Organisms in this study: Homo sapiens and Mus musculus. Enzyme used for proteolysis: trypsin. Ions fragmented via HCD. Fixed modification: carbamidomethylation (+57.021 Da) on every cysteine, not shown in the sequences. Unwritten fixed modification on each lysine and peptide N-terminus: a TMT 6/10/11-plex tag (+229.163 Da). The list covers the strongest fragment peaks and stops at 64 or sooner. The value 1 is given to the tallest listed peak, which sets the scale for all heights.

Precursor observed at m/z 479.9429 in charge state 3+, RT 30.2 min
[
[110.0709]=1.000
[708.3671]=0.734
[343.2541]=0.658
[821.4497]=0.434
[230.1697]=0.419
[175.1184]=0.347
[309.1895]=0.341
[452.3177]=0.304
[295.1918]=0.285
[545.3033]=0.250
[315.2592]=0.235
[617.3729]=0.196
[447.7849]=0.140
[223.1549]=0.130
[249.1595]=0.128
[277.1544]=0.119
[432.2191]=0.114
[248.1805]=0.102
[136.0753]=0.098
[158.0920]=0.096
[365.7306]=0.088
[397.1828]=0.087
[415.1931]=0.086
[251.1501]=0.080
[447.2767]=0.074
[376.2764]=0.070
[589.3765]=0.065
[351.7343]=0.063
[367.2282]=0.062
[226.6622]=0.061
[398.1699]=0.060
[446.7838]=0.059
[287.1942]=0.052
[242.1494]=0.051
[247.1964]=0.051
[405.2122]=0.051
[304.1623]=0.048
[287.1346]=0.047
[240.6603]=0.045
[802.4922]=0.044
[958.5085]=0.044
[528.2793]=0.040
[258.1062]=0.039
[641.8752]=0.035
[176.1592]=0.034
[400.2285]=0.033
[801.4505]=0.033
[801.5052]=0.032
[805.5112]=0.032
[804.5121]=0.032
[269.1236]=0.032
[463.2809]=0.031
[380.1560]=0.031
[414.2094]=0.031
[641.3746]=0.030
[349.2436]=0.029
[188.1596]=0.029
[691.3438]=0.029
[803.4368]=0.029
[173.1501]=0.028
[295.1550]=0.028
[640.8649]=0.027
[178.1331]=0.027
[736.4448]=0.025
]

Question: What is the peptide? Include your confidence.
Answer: LHHLYIQER
How sure: high, 99%

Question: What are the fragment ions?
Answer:
175.1184 y1
304.1623 y2
432.2191 y3
545.3033 y4
708.3671 y5
821.4497 y6
958.5085 y7
343.2541 b1
240.6603 b2^2+
617.3729 b3
309.1895 b3^2+
365.7306 b4^2+
158.0920 y1-17
287.1346 y2-17
414.2094 y3-18
415.1931 y3-17
528.2793 y4-17
691.3438 y5-17
803.4368 y6-18
315.2592 a1
452.3177 a2
589.3765 a3
223.1549 int(HL-28)
242.1494 int(IQ)
249.1595 int(LY-28)
251.1501 int(HL)
258.1062 int(QE)
277.1544 int(LY)
405.2122 int(YIQ)
110.0709 immonium H
136.0753 immonium Y
230.1697 tag ion

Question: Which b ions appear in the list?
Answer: b1, b2, b3 and b4.

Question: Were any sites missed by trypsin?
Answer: Count: 0.